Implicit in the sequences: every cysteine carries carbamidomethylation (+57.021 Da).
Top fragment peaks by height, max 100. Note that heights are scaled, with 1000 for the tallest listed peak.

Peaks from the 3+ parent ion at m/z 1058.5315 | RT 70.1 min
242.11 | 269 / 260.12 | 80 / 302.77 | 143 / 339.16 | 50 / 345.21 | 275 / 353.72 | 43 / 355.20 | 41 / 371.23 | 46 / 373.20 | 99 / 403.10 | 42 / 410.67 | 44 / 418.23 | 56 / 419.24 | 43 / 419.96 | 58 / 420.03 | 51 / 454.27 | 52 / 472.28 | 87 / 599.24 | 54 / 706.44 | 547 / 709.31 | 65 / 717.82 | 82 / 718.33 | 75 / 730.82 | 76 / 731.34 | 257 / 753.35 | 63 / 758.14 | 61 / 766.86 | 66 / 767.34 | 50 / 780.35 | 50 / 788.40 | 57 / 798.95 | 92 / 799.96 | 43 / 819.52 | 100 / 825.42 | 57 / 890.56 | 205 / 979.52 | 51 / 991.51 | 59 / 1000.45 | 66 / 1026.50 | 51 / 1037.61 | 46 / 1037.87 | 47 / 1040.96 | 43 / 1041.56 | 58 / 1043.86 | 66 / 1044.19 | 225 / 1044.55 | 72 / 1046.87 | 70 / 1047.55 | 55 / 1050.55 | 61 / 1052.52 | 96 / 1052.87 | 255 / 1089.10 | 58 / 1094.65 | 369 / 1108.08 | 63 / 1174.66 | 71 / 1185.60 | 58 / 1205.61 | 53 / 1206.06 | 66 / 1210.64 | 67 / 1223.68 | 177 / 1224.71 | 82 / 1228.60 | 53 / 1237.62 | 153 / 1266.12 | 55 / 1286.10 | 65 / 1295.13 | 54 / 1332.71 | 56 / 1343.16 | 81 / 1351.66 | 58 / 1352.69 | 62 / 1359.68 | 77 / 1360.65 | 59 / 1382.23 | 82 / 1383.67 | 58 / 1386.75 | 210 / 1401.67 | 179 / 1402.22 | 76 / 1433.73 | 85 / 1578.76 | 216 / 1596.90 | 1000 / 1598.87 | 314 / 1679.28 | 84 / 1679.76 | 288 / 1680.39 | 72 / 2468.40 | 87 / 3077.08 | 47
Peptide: TTGIVLDSGDGVSHTVPIYEGFALPHAILR with a calcium ion in place of two protons (+37.947 Da) (unlocalised), probable
Protein match: Actin, indirect flight muscle (Act88F, P83967)
Protein positions: 149-178
Protein's organism: Drosophila melanogaster
Assignments: b3-H2O at 242.11; b3 at 260.12; y6-NH3++ at 345.21; y6++ at 353.72; b4-H2O at 355.20; int(TGIV) at 371.23; b4 at 373.20; int(ALPH) at 419.24; b5-H2O at 454.27; b5 at 472.28; y6 at 706.44; b15-H2O++ at 730.82; b16-H2O++ at 780.35; y14++ at 798.95; y7 at 819.52; y8 at 890.56; y9 at 1037.61; prec-H2O+++ at 1052.52; prec-NH3+++ at 1052.87; y20++ at 1089.10; y10 at 1094.65; y11 at 1223.68; y23-H2O++ at 1228.60; y23++ at 1237.62; y24-H2O++ at 1286.10; y24++ at 1295.13; y25-NH3++ at 1343.16; b26++ at 1351.66; y12 at 1386.75; y14 at 1596.90

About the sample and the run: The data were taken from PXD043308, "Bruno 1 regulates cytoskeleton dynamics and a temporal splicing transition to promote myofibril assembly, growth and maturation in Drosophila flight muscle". The material is from Drosophila melanogaster. Conditions of this sample: material: flight muscle. Proteins were proteolysed with trypsin. The mass spectrometer used was Q Exactive HF, with HCD as the fragmentation method.